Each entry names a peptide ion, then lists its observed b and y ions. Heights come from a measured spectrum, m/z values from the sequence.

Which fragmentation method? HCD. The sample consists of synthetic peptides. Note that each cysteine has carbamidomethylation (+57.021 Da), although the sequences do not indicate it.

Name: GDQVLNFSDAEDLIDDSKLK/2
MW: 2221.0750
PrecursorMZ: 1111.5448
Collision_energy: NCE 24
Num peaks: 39
147.11 70 y1
173.06 30 b2
260.20 120 y2
301.11 589 b3
388.29 80 y3
400.18 769 b4
475.32 410 y4
513.27 480 b5
590.35 390 y5
627.31 220 b6
705.38 460 y6
774.38 370 b7
798.39 50 y14++
818.46 220 y7
855.42 250 y15++
861.41 120 b8
911.96 569 y16++
931.55 370 y8
961.49 210 y17++
976.44 180 b9
981.95 30 b18++
1025.52 559 y18++
1038.49 90 b19++
1046.57 290 y9
1047.47 110 b10
1175.62 180 y10
1176.52 60 b11
1246.65 460 y11
1291.54 150 b12
1361.68 330 y12
1404.63 60 b13
1448.71 999 y13
1517.71 130 b14
1595.78 629 y14
1632.74 120 b15
1709.82 749 y15
1747.77 110 b16
1822.91 360 y16
1962.89 40 b18

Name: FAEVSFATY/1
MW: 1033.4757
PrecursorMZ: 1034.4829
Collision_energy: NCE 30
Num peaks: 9
182.08 80 y1
219.11 709 b2
283.13 300 y2
348.16 999 b3
354.17 30 y3
447.22 160 b4
534.26 170 b5
681.32 50 b6
752.36 40 b7

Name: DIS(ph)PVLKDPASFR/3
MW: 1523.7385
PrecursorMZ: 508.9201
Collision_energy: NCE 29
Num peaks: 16
175.12 190 y1
229.12 250 b2
289.16 480 y5++
346.67 70 y6++
396.12 90 b3
409.22 270 y3
410.72 120 y7++
467.26 170 y8++
480.26 250 y4
516.80 100 y9++
565.32 539 y10++
577.31 999 y5
648.82 160 y11++
692.34 370 y6
820.43 240 y7
933.52 250 y8

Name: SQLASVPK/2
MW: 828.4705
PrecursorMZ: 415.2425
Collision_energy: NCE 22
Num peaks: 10
147.11 10 y1
216.10 749 b2
244.17 260 y2
329.18 120 b3
343.23 30 y3
371.73 40 y7++
400.22 30 b4
430.27 80 y4
501.30 370 y5
614.39 999 y6

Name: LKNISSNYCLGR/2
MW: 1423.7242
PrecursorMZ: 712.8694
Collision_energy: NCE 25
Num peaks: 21
175.12 30 y1
232.14 80 y2
242.19 450 b2
345.22 40 y3
356.23 260 b3
469.31 210 b4
505.26 80 y4
556.35 70 b5
592.28 20 y10++
643.38 30 b6
656.33 340 y11++
668.32 70 y5
757.42 20 b7
782.36 90 y6
869.39 260 y7
920.48 20 b8
956.43 899 y8
1069.51 300 y9
1080.51 20 b9
1183.55 999 y10
1193.60 30 b10

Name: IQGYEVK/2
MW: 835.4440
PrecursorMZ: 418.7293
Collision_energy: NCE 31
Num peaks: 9
147.11 799 y1
242.15 240 b2
246.18 699 y2
299.17 30 b3
362.19 20 y6++
375.22 210 y3
538.29 90 y4
595.31 999 y5
723.37 320 y6

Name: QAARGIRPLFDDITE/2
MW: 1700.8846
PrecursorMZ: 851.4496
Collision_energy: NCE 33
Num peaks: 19
148.06 40 y1
200.10 30 b2
249.11 90 y2
271.14 10 b3
377.23 20 b7++
427.24 40 b4
482.30 20 b9++
555.83 50 b10++
597.35 10 b6
613.34 729 b11++
670.86 999 b12++
727.40 50 b13++
751.90 30 y13++
753.45 60 b7
777.92 100 b14++
787.42 100 y14++
949.45 40 y8
1105.55 30 y9
1275.66 50 y11